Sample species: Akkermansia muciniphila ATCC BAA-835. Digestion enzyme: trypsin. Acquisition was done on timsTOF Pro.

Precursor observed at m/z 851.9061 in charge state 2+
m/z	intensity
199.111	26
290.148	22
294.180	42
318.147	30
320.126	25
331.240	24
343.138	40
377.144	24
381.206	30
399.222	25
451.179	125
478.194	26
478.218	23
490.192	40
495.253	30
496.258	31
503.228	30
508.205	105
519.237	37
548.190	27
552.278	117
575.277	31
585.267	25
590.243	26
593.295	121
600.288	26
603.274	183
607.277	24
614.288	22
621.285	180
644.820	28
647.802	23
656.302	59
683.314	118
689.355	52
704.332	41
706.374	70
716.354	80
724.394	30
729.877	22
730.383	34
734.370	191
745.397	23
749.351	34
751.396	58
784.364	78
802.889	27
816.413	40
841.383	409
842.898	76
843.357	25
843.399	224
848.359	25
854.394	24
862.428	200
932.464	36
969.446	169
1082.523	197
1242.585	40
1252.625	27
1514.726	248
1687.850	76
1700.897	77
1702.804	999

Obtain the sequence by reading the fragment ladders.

Precursor m/z 851.9061 at 2+ works out to 1701.798 Da neutral mass.

From the C-terminus, the y series, with water plus one proton (19.018) as its origin:
y2 294.180: +275.162 = a gap that may be F + K (this step gives no order)
y3 381.206: +87.026 = S
y4 495.253: +114.047 = N
y5 552.278: +57.025 = G
y6 683.314: +131.036 = M
y7 784.364: +101.050 = T
y8 841.383: +57.019 = G
y9 969.446: +128.063 = Q
y10 1082.523: +113.077 = L/I
y12 1252.625: +170.102 = a gap that may be A + V, or G + L/I (this step gives no order)
y14 1514.726: +262.101 = a gap that may be D + F (this step gives no order)
Delta mass, final y ion to intact peptide (MH+): 188.08 = a gap that may be G + M, or S + T (this step gives no order)

b series, N-terminal end first, starting from the mass of a proton (1.007):
b 451.179: +450.172 = unidentified residues
b 508.205: +57.026 = G
b 621.285: +113.080 = L/I
b 734.370: +113.085 = L/I
b 862.428: +128.058 = Q

The steps fix [gap 188.08][gap 262.101]GLLQGTMGNS[gap 275.162], where a mass stands for residues that they leave open. L is written for L/I.

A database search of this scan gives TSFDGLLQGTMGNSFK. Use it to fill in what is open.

TS accounts for the 188.08 gap (calc. 188.080).
FD accounts for the 262.101 gap (calc. 262.095).
FK accounts for the 275.162 gap (calc. 275.163).
Whole peptide: calculated 1701.803 Da, measured 1701.798.

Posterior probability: 0.99
Fragment annotation: 1702.804 -> precursor | 841.383 -> y8 | 1514.726 -> y14 | 843.399 -> precursor-17(2+) | 862.428 -> b8 | 1082.523 -> y10 | 734.370 -> b7 | 603.274 -> b6-18 | 621.285 -> b6 | 969.446 -> y9 | 451.179 -> b4 | 683.314 -> y6 | 552.278 -> y5 | 508.205 -> b5 | 716.354 -> b7-18 | 784.364 -> y7 | 842.898 -> precursor-18(2+) | 706.374 -> a7 | 294.180 -> y2 | 490.192 -> b5-18 | 749.351 -> y14-17(2+) | 495.253 -> y4 | 318.147 -> b3-18 | 381.206 -> y3 | 1252.625 -> y12 | 399.222 -> DGLL internal